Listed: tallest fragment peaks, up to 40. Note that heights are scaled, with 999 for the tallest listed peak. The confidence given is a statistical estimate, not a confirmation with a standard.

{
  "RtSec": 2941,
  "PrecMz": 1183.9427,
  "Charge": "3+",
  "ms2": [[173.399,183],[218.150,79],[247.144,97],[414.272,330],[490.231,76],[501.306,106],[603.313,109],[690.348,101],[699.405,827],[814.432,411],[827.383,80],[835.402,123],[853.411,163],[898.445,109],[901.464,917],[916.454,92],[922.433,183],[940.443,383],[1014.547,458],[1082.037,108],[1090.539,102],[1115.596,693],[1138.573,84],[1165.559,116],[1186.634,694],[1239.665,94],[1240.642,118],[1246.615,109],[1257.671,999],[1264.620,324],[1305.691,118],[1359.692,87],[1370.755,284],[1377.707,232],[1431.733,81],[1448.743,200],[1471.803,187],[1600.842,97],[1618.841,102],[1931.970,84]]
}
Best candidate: FVIDGASYSPQVLAGLNW[Dioxidation]QTIAATLSDPTSPVAK (high, 85%)
PTMs: dioxidation on W18; Chemical formula: C160H249N39O52; Theoretical neutral mass: 3548.8039 Da; Matched intensity: 91%; Bond coverage: 22 of 33; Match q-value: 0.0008; Species: Ferrimicrobium acidiphilum; Measured neutral mass: 3548.806 Da; Order not fixed by the main ion series: F1-V2, I3-A6, P10-Q11, G15-L16, N17-Q19, P28-T29, P31-V32, A33-K34
Fragment ions:
218.150	y2+
414.272	y4+
501.306	y5+
699.405	y7+
814.432	y8+
901.464	y9+
1014.547	y10+
1115.596	y11+
1186.634	y12+
1257.671	y13+
1370.755	y14+
1471.803	y15+
1931.970	y18+
1305.691	y25++
247.144	b2+
603.313	b6+
690.348	b7+
853.411	b8+
940.443	b9+
1165.559	b11+
1264.620	b12+
1377.707	b13+
1448.743	b14+
1618.841	b16+
1239.665	y13-H2O+
1240.642	y13-NH3+
835.402	b8-H2O+
922.433	b9-H2O+
1246.615	b12-H2O+
1359.692	b13-H2O+
1600.842	b16-H2O+

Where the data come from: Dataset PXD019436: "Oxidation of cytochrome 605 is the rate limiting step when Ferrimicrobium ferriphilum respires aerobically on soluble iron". The sample was taken from Ferrimicrobium acidiphilum DSM 19497. The sample: run type: fraction series; strain: DSM 19497; material: cells; fraction: basic reverse phase fraction 07. Peptides were produced with trypsin as the protease. Peptides were fragmented with HCD and the spectra were recorded on Orbitrap Fusion.